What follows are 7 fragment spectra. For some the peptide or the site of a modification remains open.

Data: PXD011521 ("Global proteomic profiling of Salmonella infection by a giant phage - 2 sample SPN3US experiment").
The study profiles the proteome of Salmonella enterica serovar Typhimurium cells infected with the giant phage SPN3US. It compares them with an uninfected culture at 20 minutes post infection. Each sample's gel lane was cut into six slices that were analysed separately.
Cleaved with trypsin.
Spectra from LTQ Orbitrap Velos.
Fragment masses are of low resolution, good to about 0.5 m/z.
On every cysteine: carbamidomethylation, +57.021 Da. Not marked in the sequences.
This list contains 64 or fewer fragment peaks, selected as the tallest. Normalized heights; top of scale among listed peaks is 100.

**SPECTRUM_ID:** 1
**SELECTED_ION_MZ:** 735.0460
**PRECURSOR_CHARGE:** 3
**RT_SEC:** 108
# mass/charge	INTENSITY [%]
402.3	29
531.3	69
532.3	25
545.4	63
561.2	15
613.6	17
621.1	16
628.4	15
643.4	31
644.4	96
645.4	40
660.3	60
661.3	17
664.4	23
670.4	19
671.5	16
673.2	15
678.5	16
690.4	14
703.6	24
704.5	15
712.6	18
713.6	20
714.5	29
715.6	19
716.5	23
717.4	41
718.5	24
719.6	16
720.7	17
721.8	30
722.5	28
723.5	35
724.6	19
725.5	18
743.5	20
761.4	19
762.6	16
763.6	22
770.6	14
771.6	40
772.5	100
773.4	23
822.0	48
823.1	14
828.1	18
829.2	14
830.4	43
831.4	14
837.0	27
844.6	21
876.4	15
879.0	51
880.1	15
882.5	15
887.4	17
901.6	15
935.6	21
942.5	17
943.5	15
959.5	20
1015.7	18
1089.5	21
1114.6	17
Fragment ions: 402.3 y(3) +NIR, 531.3 y(4) +E, 644.4 y(5) +L, 743.5 y(6) +V, 830.4 y(7) +S, 959.5 y(8) +E, 664.4 y(12)++, 772.5 y(14)++ +TD, 822.0 y(15)++ +V, 879.0 y(16)++ +N, 935.6 y(17)++ +L, 561.2 b(5), 660.3 b(6) +V, 761.4 b(7) +T, 876.4 b(8) +D, 837.0 b(16)++, 901.6 b(17)++ +E, 942.5 y(8)-NH3, 721.8 y(13)++ or b(14)-H2O++, 532.3 y(4) isotope, 645.4 y(5) isotope, 661.3 b(6) isotope, 831.4 y(7) isotope
Best hit: GLM(diox)LNVTDPASIESVLENIR - 0.85
PTMs: dioxidation on M3 | Calculated monoisotopic mass: 2202.1202 Da | Matched intensity: 48%

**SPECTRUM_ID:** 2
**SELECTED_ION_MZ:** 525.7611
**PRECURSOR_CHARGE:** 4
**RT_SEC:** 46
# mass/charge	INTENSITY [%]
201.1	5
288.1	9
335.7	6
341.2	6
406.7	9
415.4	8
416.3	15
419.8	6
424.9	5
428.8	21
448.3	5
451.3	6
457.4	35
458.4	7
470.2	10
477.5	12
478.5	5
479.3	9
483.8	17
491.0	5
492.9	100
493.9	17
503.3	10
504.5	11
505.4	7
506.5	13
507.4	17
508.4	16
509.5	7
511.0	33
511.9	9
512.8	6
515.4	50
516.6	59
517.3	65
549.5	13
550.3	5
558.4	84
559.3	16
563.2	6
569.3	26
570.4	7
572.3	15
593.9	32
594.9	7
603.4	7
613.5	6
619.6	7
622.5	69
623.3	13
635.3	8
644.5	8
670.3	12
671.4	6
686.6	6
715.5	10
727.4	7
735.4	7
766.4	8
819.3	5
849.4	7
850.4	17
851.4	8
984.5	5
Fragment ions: 406.7 y(7)++, 622.5 y(12)++, 715.5 y(14)++ +GE, 477.5 y(14)+++, 511.0 y(15)+++ +T, 470.2 b(4), 569.3 b(5) +V, 670.3 b(6) +T, 335.7 b(6)++, 727.4 b(7) +G, 428.8 b(8)++ +E, 492.9 b(10)++ +GA, 644.5 b(13)++ +MAT, 635.3 b(13)-H2O++, 457.4 b(9)++ or y(8)++, 549.5 b(11)-H2O++ or y(10)-H2O++, 558.4 y(10)++ or b(11)++, 593.9 y(11)++ or b(12)++, 570.4 b(5) isotope, 671.4 b(6) isotope
Best hit: RIEAVTGEGAMATVHAQSDR isolated at M+1 - 0.99
PTMs: none | Calculated monoisotopic mass: 2098.0225 Da | Matched intensity: 49%

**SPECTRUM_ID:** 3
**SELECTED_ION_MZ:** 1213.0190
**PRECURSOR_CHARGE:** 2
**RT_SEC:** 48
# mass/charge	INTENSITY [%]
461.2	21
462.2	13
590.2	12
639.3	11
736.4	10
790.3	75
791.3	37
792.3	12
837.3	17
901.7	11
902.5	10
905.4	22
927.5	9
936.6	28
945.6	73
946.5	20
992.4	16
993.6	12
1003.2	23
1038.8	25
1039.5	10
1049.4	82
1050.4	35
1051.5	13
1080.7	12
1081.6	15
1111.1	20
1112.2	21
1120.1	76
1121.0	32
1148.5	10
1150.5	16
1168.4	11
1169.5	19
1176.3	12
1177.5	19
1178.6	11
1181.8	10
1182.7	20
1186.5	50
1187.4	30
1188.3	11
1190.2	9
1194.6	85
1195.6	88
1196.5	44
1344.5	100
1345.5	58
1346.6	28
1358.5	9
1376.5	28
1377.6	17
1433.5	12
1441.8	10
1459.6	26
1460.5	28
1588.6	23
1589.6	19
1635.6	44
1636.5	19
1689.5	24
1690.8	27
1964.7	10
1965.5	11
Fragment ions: 461.2 y(4), 590.2 y(5) +E, 790.3 y(7) +SL, 905.4 y(8) +D, 992.4 y(9) +S, 1049.4 y(10) +G, 1186.5 y(11) +H, 1344.5 y(13) +GT, 1459.6 y(14) +N(deam), 1588.6 y(15) +E, 945.6 y(18)++ +SLT, 1003.2 y(19)++ +D, 1120.1 y(21)++ +YA, 1177.5 y(22)++ +D, 736.4 b(7), 837.3 b(8) +T, 1376.5 b(13), 1433.5 b(14) +G, 1635.6 b(16) +SD, 1964.7 b(19) +SLE, 1358.5 b(13)-H2O, 1168.4 y(22)-H2O++ or y(11)-H2O, 791.3 y(7) isotope, 1050.4 y(10) isotope, 1187.4 y(11) isotope, 1345.5 y(13) isotope, 1377.6 b(13) isotope, 1460.5 y(14) isotope, 1589.6 y(15) isotope, 1636.5 b(16) isotope, 1965.5 b(19) isotope
Best hit: ADYADSLTEN(deam)GTHGSDSLESAQR - 0.98
PTMs: deamidation on N10 | Calculated monoisotopic mass: 2424.0313 Da | Matched intensity: 59%

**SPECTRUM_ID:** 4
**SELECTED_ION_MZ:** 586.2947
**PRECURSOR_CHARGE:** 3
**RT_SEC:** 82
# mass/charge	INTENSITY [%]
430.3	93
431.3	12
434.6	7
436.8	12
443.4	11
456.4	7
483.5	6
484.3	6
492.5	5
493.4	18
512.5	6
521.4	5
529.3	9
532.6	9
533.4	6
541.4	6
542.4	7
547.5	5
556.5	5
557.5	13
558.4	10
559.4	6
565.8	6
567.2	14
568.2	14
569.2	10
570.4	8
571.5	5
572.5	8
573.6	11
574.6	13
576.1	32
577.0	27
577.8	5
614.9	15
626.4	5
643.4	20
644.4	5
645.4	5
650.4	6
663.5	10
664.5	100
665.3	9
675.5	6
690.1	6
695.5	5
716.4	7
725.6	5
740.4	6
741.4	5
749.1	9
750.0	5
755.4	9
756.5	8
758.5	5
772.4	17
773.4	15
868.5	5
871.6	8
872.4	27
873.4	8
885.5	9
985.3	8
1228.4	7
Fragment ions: 430.3 y(4), 529.3 y(5) +V, 643.4 y(6) +N, 772.4 y(7) +E, 885.5 y(8) +L, 443.4 y(8)++, 521.4 y(10)++ +GV, 456.4 b(5), 716.4 b(7) +ME, 872.4 b(9) +GV, 436.8 b(9)++, 614.9 b(12)++ +LEN, 664.5 b(13)++ +V, 626.4 y(6)-NH3, 868.5 y(8)-NH3, 755.4 y(7)-NH3 or b(8)-H2O, 431.3 y(4) isotope, 644.4 y(6) isotope, 873.4 b(9) isotope
Best hit: (+26)-AGLGMMEGVLENVPSAR - 0.65

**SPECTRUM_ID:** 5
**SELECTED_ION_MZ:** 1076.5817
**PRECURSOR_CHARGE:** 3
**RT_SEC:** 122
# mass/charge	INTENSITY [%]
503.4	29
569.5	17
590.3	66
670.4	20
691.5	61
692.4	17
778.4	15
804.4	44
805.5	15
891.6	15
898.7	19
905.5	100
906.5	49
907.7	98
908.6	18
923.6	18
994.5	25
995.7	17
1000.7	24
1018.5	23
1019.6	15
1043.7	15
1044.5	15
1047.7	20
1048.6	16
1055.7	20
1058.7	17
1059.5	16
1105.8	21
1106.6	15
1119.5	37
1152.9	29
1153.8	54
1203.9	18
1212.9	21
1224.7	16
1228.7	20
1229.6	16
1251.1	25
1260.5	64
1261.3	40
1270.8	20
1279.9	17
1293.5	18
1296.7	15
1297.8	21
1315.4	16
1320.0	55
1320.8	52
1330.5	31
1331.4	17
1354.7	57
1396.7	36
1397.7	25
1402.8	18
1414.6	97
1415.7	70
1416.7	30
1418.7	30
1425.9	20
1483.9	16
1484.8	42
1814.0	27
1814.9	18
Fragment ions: 503.4 y(4), 590.3 y(5) +S, 691.5 y(6) +T, 804.4 y(7) +L, 905.5 y(8) +T, 1018.5 y(9) +L, 1119.5 y(10) +T, 1418.7 y(13) +GEL, 1814.0 y(17), 907.7 y(17)++, 1000.7 y(19)++ +SV, 1251.1 y(24)++, 1279.9 y(25)++ +G, 1330.5 y(26)++ +T, 670.4 b(7), 923.6 b(10) +GPV, 994.5 b(11) +A, 1228.7 b(13) +AY, 1414.6 b(15) +SV, 1105.8 b(23)++, 1212.9 b(25)++ +LT, 1320.0 b(27)++ +LT, 898.7 y(17)-H2O++, 1270.8 y(25)-H2O++, 1396.7 b(15)-H2O, 1425.9 b(29)-H2O++, 692.4 y(6) isotope, 805.5 y(7) isotope, 906.5 y(8) isotope, 995.7 b(11) isotope, 1019.6 y(9) isotope, 1229.6 b(13) isotope, 1397.7 b(15)-H2O isotope, 1415.7 b(15) isotope, 1814.9 y(17) isotope
Best hit: LDVAGITGPVAAYSVPANIGELTLTLTSE(me)VNK - 0.85
PTMs: methylation on E29 | Calculated monoisotopic mass: 3226.7337 Da | Matched intensity: 63%

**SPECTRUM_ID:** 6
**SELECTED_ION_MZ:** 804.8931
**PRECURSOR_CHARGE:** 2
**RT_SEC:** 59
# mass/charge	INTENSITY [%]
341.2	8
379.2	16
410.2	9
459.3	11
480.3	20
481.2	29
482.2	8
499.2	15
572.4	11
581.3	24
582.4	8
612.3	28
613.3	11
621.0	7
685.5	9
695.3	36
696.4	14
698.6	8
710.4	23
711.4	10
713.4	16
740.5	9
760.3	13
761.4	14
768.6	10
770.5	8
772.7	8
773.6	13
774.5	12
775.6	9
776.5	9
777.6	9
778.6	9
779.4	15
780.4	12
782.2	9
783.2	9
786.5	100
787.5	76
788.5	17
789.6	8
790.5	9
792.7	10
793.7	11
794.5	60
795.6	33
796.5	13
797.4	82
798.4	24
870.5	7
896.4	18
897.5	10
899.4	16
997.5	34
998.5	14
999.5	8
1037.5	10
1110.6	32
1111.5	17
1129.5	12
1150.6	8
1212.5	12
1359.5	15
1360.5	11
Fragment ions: 379.2 y(3) +FGR, 480.3 y(4) +T, 581.3 y(5) +T, 710.4 y(6) +E, 797.4 y(7) +S, 896.4 y(8) +V, 997.5 y(9) +T, 1110.6 y(10) +L, 341.2 b(3) +(+26)-DAQ, 499.2 b(5) +SA, 612.3 b(6) +L, 713.4 b(7) +T, 899.4 b(9) +VS, 1129.5 b(11) +ET, 779.4 y(7)-H2O, 410.2 b(4)-H2O, 481.2 b(5)-H2O, 695.3 b(7)-H2O, 794.5 b(8)-H2O, 1212.5 b(12)-H2O, 613.3 b(6) isotope, 711.4 y(6) isotope, 795.6 b(8)-H2O isotope, 798.4 y(7) isotope, 897.5 y(8) isotope, 998.5 y(9) isotope
Best hit: (+26)-DAQSALTVSETTFGR - 0.85
PTMs: an acetaldehyde adduct on the N-terminus | Calculated monoisotopic mass: 1607.7791 Da | Matched intensity: 52%

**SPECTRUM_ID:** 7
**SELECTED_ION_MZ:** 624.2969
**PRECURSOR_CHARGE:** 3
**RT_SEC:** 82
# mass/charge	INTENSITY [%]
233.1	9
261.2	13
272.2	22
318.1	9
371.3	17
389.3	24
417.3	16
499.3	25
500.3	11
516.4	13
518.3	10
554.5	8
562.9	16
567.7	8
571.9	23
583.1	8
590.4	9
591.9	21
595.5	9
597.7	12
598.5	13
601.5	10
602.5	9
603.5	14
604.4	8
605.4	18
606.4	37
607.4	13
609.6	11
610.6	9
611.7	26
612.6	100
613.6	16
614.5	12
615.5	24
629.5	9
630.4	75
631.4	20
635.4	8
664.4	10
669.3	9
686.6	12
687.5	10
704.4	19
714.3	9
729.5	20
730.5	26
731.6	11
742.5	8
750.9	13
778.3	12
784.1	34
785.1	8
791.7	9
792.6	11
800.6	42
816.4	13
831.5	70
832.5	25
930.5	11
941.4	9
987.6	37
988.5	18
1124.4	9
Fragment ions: 272.2 y(2) +PR, 371.3 y(3) +V, 499.3 y(4) +Q, 630.4 y(5) +M, 729.5 y(6) +V, 816.4 y(7) +S, 930.5 y(8) +N, 742.5 y(12)++, 664.4 b(5), 778.3 b(6) +N, 941.4 b(7) +Y, 571.9 b(9)++ +NS, 750.9 b(12)++ +VMQ, 800.6 b(13)++ +V, 784.1 y(13)-H2O++, 562.9 b(9)-H2O++, 612.6 b(10)-H2O++, 500.3 y(4) isotope, 631.4 y(5) isotope
Best hit: (ac)-LMTEFNYNSVMQVPR - 0.85
PTMs: acetylation on the N-terminus | Calculated monoisotopic mass: 1869.8753 Da | Matched intensity: 41%